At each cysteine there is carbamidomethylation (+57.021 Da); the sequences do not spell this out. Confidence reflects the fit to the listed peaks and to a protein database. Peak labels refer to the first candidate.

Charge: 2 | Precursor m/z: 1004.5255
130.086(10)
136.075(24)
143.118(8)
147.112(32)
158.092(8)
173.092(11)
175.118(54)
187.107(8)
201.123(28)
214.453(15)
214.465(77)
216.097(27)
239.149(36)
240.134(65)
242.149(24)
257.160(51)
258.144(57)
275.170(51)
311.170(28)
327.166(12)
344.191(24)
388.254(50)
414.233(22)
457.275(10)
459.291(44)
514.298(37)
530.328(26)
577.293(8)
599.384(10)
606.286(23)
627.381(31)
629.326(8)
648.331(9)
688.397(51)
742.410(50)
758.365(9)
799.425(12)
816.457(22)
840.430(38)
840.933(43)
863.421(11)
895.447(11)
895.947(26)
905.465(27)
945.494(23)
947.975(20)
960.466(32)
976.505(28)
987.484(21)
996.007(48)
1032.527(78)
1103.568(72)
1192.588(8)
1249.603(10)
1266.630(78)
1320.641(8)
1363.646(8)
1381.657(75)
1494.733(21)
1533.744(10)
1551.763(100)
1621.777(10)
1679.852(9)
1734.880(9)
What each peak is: 147.112 y1 +K, 275.170 y2 +Q, 388.254 y3 +L, 459.291 y4 +A, 530.328 y5 +A, 688.397 y7 +GT, 816.457 y8 +Q, 945.494 y9 +Q(deam), 1032.527 y10 +S, 1103.568 y11 +A, 1266.630 y12 +Y, 1381.657 y13 +D, 1494.733 y14 +L, 1551.763 y15 +G, 1679.852 y16 +K, 840.430 y16++, 947.975 y18++ +SQ, 201.123 b2 +IS, 457.275 b4 +QK, 514.298 b5 +G, 627.381 b6 +L, 742.410 b7 +D, 905.465 b8 +Y, 976.505 b9 +A, 1192.588 b11 +SQ(deam), 1320.641 b12 +Q, 130.086 y1-NH3, 257.160 y2-H2O, 258.144 y2-NH3, 799.425 y8-NH3, 1249.603 y12-NH3, 1363.646 y13-H2O, 1533.744 y15-H2O, 895.447 y17-H2O++, 895.947 y17-NH3++, 311.170 b3-H2O, 599.384 a6, 996.007 parent-NH3++, 173.092 internal TA, 216.097 internal SQ, 242.149 internal LQ, 344.191 internal SQK, 414.233 internal KGLD, 136.075 imm Y, 840.933 y16++ 13C
Candidate sequences:
- ISQKGLDYASQ(deam)QGTAALQK (98%)
Mods: deamidation on Q11 | Chemical formula: C86H142N24O31 | Calculated mass: 2007.0273 Da | Precursor error: +4.6 ppm | Cleavages seen: 17 of 18 | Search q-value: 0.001 | Order not shown by the fragments: G13-T14

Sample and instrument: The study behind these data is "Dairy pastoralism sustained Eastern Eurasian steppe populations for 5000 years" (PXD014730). Source organism: Homo sapiens. Dental calculus demineralized, proteins extracted with a modified SP3 protocol, digested and analysed by LC-MS/MS on a Thermo Q Exactive. The sample: material: dental calculus; extract: demineralized, SP3 protein extraction. Peptides were generated by digestion with trypsin. Source instrument: Q Exactive.